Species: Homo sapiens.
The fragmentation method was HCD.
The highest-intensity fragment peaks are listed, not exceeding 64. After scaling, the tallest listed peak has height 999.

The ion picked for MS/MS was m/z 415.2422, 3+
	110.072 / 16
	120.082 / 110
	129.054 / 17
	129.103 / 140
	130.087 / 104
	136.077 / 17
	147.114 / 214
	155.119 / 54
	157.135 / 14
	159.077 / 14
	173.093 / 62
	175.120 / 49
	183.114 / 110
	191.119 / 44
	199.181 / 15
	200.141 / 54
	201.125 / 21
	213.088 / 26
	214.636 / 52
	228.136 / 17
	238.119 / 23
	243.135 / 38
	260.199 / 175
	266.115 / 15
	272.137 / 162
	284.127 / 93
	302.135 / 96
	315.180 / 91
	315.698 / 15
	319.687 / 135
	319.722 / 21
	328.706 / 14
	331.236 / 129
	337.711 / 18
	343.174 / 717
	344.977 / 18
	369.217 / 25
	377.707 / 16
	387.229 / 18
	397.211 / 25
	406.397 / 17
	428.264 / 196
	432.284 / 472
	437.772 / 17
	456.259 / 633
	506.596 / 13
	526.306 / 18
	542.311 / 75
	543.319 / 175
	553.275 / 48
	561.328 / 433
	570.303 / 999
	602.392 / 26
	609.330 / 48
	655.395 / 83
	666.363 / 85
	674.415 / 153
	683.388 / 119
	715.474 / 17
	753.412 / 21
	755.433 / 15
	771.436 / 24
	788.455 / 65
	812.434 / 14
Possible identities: {"RDALNIETAIK": "99%"}
Modified residues: none
Chemical formula: C53H94N16O18
Precursor mass error: +9.3 ppm
Share of listed intensity explained: 84%
Cleavages seen: 9 of 10
Measured neutral mass: 1242.705 Da
Identified fragments: 129.103 -> y1-H2O | 130.087 -> y1-NH3 | 147.114 -> y1 | 173.093 -> int(TA) | 200.141 -> int(LN-CO) | 228.136 -> int(LN) | 243.135 -> int(IE) | 260.199 -> y2 | 272.137 -> b2 | 284.127 -> int(ETA-H2O) | 302.135 -> int(ETA) | 315.180 -> a3 | 328.706 -> y6-H2O^2 | 331.236 -> y3 | 337.711 -> y6^2 | 343.174 -> b3 | 428.264 -> a4 | 432.284 -> y4 | 456.259 -> b4 | 542.311 -> a5 | 543.319 -> y5-H2O | 553.275 -> b5-NH3 | 561.328 -> y5 | 570.303 -> b5 | 655.395 -> a6 | 666.363 -> b6-NH3 | 674.415 -> y6 | 683.388 -> b6 | 771.436 -> y7-NH3 | 788.455 -> y7 | 812.434 -> b7